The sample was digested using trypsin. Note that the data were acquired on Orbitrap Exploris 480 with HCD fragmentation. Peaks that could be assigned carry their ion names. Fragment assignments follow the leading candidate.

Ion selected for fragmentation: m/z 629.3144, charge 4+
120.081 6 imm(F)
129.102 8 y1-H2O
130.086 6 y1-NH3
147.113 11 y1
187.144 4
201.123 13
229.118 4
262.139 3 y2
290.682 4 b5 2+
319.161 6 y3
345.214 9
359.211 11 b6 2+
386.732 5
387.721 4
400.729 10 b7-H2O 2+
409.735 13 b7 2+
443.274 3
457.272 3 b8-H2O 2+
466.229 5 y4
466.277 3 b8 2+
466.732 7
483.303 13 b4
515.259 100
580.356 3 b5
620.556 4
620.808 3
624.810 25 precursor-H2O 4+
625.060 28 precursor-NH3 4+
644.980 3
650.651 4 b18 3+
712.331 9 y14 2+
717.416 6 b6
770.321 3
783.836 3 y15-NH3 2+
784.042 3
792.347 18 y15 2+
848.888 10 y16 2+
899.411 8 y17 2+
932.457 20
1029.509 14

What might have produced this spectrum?
QRVVPHTLC(cam)GAGSNDRNSVFGDK [0.99]

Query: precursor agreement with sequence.
Referenced to the computed m/z of 629.3121, the error is +3.6 ppm.